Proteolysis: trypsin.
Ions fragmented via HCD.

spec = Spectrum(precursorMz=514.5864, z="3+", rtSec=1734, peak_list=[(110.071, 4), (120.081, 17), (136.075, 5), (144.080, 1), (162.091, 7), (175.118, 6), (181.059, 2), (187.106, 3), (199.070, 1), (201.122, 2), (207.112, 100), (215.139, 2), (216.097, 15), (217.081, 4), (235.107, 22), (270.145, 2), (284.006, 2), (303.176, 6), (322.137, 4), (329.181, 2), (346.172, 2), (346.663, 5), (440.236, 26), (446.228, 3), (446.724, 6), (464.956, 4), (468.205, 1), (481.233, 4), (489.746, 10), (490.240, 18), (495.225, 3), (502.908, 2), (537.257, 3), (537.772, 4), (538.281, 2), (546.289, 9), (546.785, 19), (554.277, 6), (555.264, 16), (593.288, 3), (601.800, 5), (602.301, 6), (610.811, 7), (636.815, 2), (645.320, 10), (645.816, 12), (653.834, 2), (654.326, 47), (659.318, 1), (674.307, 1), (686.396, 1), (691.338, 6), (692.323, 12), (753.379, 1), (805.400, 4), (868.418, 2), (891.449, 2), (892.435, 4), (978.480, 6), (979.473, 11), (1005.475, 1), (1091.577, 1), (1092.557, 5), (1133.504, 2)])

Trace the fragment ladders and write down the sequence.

The precursor is at m/z 514.5864, its charge is 3+, and its neutral mass is 1540.737 Da.

y ions: C-terminus first, starting mass water plus a proton (19.018):
y1 175.118: +156.100 = R
y2 303.176: +128.058 = Q
y3 440.236: +137.060 = H
y4 555.264: +115.028 = a gap consistent with D
y5 692.323: +137.059 = H
y6 805.400: +113.077 = L/I
y7 892.435: +87.035 = S
y8 979.473: +87.038 = S
y9 1092.557: +113.084 = L/I
Subtracting the last y ion from MH+: 449.19 = a gap of unknown composition

Reading from the N-terminal end, the b series starts at a proton (1.007):
b2 235.107: +234.100 = a gap that could be A + Y, or F + S, or H + P
b3 322.137: +87.030 = S

The complement of y 1092.557 lies 128.06 from b 322.137: Q

The steps fix [234.100]SQLSSLH[115.028]HQR, where a mass stands for residues that they leave open. Any L could be I.

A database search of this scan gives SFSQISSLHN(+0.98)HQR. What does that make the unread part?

- SF: calculated 234.100, observed 234.100
- N(+0.98): calculated 115.027, observed 115.028
Total: 1540.738 Da calculated, 1540.737 Da from the precursor.

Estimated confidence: confident, 98%
Fragment matches: y1 at 175.12 | y2 at 303.18 | y3 at 440.24 | y4 at 555.26 | y5 at 692.32 | y5 2+ at 346.66 | y6 at 805.40 | y7 at 892.44 | y7 2+ at 446.72 | y8 at 979.47 | y8 2+ at 490.24 | y9 at 1092.56 | y9 2+ at 546.79 | y10 2+ at 610.81 | y11 2+ at 654.33 | b2 at 235.11 | b3 at 322.14 | y8-H2O 2+ at 481.23 | y9-H2O 2+ at 537.77 | y10-H2O 2+ at 601.80 | y10-NH3 2+ at 602.30 | y11-H2O 2+ at 645.32 | y11-NH3 2+ at 645.82 | a2 at 207.11 | internal-IS at 201.12 | internal-SQ at 216.10 | internal-SQI at 329.18 | imm H at 110.07 | imm F at 120.08